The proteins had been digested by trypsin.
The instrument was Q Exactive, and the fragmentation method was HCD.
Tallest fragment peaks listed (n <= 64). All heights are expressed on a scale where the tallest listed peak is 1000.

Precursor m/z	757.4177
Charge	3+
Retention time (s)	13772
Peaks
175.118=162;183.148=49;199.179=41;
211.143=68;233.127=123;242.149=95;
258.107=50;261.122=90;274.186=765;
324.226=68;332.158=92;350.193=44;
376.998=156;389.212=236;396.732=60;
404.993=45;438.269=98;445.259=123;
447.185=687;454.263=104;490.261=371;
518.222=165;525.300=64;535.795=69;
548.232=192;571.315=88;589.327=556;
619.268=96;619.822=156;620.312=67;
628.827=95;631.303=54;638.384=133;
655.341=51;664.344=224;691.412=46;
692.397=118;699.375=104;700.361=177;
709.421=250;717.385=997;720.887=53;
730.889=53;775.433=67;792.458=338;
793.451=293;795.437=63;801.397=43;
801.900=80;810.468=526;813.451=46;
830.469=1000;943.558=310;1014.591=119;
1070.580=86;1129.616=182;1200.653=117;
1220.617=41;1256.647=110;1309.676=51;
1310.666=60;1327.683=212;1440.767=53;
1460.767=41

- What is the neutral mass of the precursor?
  It comes to 2269.231 Da, via (m/z − 1.00728) × 3.

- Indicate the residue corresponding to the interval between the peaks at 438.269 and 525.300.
  The interval measures 87.031 and matches serine (S), residue mass 87.032.

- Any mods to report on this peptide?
  No, none to report.

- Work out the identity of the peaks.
  175.118 is y1, 274.186 is y2, 389.212 is y3, 490.261 is y4, 589.327 is y5, 717.385 is y6, 830.469 is y7, 943.558 is y8, 1014.591 is y9, 1129.616 is y10, 1200.653 is y11, 1460.767 is y13, 730.889 is y13++, 211.143 is b2, 324.226 is b3, 438.269 is b4, 525.300 is b5, 638.384 is b6, 709.421 is b7, 810.468 is b8, 1070.580 is b10, 1256.647 is b12, 1327.683 is b13, 1440.767 is b14, 571.315 is y5-H2O, 699.375 is y6-H2O, 700.361 is y6-NH3, 350.193 is y6-H2O++, 691.412 is b7-H2O, 692.397 is b7-NH3, 792.458 is b8-H2O, 1309.676 is b13-H2O, 1310.666 is b13-NH3, 183.148 is a2, 233.127 is internal-PY-CO, 242.149 is internal-LQ, 258.107 is internal-ADA, 261.122 is internal-PY, 332.158 is internal-PYA, 447.185 is internal-PYAD, 518.222 is internal-PYADA, 631.303 is internal-PYADAL

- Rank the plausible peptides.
  PLLNSLATPYADALLQVTDVR (confidence 99%)

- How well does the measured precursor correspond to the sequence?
  Computed m/z 757.4179, giving -0.2 ppm error.

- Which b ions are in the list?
  b2, b3, b4, b5, b6, b7, b8, b10, b12, b13 and b14.